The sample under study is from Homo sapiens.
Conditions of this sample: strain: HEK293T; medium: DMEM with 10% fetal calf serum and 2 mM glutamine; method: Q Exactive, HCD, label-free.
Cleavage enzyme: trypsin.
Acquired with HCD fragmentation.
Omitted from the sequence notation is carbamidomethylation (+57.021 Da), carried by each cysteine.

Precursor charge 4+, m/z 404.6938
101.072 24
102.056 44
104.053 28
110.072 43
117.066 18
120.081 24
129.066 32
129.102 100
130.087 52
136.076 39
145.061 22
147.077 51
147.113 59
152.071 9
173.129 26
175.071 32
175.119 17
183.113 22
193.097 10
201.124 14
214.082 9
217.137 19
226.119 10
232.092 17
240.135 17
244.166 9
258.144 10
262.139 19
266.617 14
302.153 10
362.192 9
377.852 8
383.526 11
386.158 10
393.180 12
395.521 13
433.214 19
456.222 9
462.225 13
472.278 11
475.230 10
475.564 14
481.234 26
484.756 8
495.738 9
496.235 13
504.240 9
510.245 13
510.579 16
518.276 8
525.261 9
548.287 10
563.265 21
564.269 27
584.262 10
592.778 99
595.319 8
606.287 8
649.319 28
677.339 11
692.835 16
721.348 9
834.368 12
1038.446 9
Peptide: SSGSLGHRPSQEMDK
Reliability: confident
Monoisotopic mass: 1614.7420 Da; Mass error: +2.5 ppm; Bond coverage: 11 of 14; Protein: Centrosomal protein of 170 kDa (CEP170, Q5SW79); Location: 463-477; Organism: Homo sapiens; Order taken from the database: P9-E12
Fragment matches:
- 147.113: y1
- 262.139: y2
- 393.180: y3
- 834.368: y7
- 495.738: y8 2+
- 564.269: y9 2+
- 592.778: y10 2+
- 395.521: y10 3+
- 649.319: y11 2+
- 433.214: y11 3+
- 692.835: y12 2+
- 462.225: y12 3+
- 721.348: y13 2+
- 481.234: y13 3+
- 510.245: y14 3+
- 175.071: b2
- 232.092: b3
- 129.102: y1-H2O
- 130.087: y1-NH3
- 584.262: y10-NH3 2+
- 214.082: b3-H2O
- 475.230: b10-NH3 2+
- 147.077: a2
- 117.066: int. SG-CO
- 145.061: int. SG
- 173.129: int. SL-CO
- 183.113: int. SL-H2O
- 201.124: int. SL
- 240.135: int. GSL-H2O
- 258.144: int. GSL
- 101.072: Q immonium
- 102.056: E immonium
- 104.053: M immonium
- 110.072: H immonium
- 510.579: y14 3+ isotope